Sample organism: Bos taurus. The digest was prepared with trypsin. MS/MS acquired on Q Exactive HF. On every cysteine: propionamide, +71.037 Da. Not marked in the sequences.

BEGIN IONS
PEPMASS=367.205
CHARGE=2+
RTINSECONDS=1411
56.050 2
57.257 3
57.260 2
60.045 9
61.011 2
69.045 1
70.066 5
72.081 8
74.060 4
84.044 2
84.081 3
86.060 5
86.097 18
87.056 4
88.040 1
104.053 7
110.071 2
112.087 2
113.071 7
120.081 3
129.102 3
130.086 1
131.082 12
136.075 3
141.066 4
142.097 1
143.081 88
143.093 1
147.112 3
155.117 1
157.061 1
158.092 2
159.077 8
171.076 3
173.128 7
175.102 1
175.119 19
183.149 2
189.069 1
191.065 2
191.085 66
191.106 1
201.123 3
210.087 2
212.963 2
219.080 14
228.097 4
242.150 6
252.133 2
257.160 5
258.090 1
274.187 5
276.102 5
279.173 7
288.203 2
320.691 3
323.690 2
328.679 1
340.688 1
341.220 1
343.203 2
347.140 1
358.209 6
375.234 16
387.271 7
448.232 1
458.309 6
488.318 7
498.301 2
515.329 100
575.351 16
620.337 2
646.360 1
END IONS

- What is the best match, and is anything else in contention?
  SMGAIVR
P(correct): 98%

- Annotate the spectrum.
  60.045 [a1], 72.081 [V immonium], 86.097 [L/I immonium], 104.053 [M immonium], 112.087 [R-NH3 immonium], 158.092 [y1-NH3], 175.119 [y1], 189.069 [MG internal], 191.085 [a2], 219.080 [b2], 242.150 [GAI internal], 257.160 [y2-NH3], 258.090 [b3-H2O], 274.187 [y2], 276.102 [b3], 323.690 [y6 2+], 341.220 [GAIV internal], 347.140 [b4], 387.271 [y3], 458.309 [y4], 498.301 [y5-NH3], 515.329 [y5]

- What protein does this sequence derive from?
  NAD(P) transhydrogenase, mitochondrial (NNT, P11024), residues 248 to 254.

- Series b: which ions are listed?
  b2, b3 and b4.